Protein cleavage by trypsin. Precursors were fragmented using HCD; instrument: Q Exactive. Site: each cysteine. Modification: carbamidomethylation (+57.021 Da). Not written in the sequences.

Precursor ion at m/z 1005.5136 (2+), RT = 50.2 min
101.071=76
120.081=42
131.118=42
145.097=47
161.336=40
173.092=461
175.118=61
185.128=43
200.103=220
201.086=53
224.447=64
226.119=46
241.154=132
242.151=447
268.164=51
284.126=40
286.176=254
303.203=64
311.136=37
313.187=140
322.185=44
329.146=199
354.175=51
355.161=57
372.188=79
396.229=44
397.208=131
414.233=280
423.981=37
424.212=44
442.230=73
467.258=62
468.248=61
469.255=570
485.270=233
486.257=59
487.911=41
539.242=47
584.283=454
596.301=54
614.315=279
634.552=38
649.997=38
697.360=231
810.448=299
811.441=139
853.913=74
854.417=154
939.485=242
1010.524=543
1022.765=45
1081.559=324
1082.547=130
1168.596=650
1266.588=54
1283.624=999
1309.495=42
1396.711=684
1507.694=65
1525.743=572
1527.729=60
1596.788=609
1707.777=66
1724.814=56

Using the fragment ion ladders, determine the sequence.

In neutral form, the 2+ precursor at m/z 1005.5136 has a mass of 2009.013 Da.

Here is the y series, read from the C-terminus and starting from water plus a proton (19.018):
y1 175.118: +156.100 = R
y2 322.185: +147.067 = F
y3 469.255: +147.070 = F
y4 584.283: +115.028 = D
y5 697.360: +113.077 = L/I
y6 810.448: +113.088 = L/I
y7 939.485: +129.037 = E
y8 1010.524: +71.039 = A
y9 1081.559: +71.035 = A
y10 1168.596: +87.037 = S
y11 1283.624: +115.028 = D
y12 1396.711: +113.087 = L/I
y13 1525.743: +129.032 = E
y14 1596.788: +71.045 = A
Interval from the last y ion to the full peptide (MH+): 413.23 = a stretch that the mass alone does not identify

Starting from a proton (1.007), the b series reads from the N-terminus:
b2 173.092: +172.085 = possibly A + T (order not shown)
b3 286.176: +113.084 = L/I
b4 414.233: +128.057 = Q
b5 485.270: +71.037 = A
b6 614.315: +129.045 = E

These steps get as far as [gap 172.085]LQAELDSAAELLDFFR, leaving the gaps open. Mass does not tell L from I, so L stands for either.

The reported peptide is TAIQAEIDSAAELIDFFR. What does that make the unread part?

Gap 172.085 -> TA (172.085)
Its calculated mass is 2009.011 Da, and the precursor gives 2009.013.

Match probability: 0.99
Ion assignments: 101.071 imm. Q | 120.081 imm. F | 145.097 a2 | 173.092 b2 | 175.118 y1 | 185.128 internal-AI | 200.103 internal-QA | 201.086 internal-AE | 242.151 internal-IQ | 268.164 b3-H2O | 286.176 b3 | 311.136 internal-QAE-H2O | 313.187 internal-AIQ | 322.185 y2 | 329.146 internal-QAE | 396.229 b4-H2O | 397.208 b4-NH3 | 414.233 b4 | 442.230 internal-IQAE | 467.258 b5-H2O | 468.248 b5-NH3 | 469.255 y3 | 485.270 b5 | 584.283 y4 | 596.301 b6-H2O | 614.315 b6 | 697.360 y5 | 810.448 y6 | 853.913 y15-H2O++ | 854.417 y15-NH3++ | 939.485 y7 | 1010.524 y8 | 1081.559 y9 | 1168.596 y10 | 1266.588 y11-NH3 | 1283.624 y11 | 1396.711 y12 | 1525.743 y13 | 1596.788 y14